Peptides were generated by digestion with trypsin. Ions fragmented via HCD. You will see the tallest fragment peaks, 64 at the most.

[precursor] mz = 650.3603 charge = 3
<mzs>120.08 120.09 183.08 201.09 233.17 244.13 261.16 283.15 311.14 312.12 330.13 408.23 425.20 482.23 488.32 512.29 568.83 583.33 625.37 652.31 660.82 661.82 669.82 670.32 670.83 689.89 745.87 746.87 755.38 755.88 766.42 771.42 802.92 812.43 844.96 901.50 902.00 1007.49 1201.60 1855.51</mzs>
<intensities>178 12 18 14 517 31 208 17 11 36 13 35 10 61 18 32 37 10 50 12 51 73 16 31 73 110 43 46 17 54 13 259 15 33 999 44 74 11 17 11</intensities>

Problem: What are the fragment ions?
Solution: 488.32 (y4), 766.42 (y6 +YD), 512.29 (y8^2+ +TR), 568.83 (y9^2+ +L), 625.37 (y10^2+ +L), 689.89 (y11^2+ +E), 771.42 (y12^2+ +Y), 844.96 (y13^2+ +F), 901.50 (y14^2+ +I), 261.16 (b2 +FI), 408.23 (b3 +F), 583.33 (b9-H2O^2+), 233.17 (a2), 283.15 (internal FY-CO), 311.14 (internal FY), 120.08 (Imm-F), 902.00 (y14^2+ M+1)

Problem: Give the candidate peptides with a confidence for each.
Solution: FIFYELLTRYDLISR - 0.99